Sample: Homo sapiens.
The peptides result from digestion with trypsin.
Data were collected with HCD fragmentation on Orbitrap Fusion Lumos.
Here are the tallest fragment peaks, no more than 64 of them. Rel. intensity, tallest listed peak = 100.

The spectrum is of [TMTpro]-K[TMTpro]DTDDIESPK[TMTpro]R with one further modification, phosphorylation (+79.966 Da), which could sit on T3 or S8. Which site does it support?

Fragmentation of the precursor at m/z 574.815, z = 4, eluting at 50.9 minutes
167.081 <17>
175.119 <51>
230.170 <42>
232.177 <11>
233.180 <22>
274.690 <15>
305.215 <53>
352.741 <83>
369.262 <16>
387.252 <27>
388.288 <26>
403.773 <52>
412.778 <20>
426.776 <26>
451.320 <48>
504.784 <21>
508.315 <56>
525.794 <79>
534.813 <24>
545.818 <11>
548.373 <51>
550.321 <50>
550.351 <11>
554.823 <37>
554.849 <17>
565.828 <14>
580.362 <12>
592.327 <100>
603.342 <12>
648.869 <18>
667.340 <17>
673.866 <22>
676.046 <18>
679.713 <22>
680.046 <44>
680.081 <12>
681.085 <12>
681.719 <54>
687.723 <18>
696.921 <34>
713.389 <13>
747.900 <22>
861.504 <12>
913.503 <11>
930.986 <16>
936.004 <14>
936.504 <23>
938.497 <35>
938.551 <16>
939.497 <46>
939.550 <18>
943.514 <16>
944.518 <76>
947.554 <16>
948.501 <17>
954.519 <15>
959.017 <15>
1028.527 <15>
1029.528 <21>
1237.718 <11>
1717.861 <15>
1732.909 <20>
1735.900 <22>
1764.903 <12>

Modification site S8, peptide [TMTpro]-K[TMTpro]DTDDIES[Phospho]PK[TMTpro]R. Ion(s) b4 2+ at 534.813, b5 2+ at 592.327 and b6 2+ at 648.869: match for S8, no match for T3.

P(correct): 0.99
Identified fragments: 175.119 -> y1, 352.741 -> y3 2+, 369.262 -> b1 2+, 426.776 -> b2 2+, 534.813 -> b4 2+, 592.327 -> b5 2+, 648.869 -> b6 2+, 713.389 -> b7 2+, 387.252 -> y4-H3PO4 2+, 508.315 -> y6-H3PO4 2+, 565.828 -> y7-H3PO4 2+, 673.866 -> y9-H3PO4 2+, 747.900 -> b8-H3PO4 2+, 550.321 -> prec-H3PO4 4+, 305.215 -> tag ion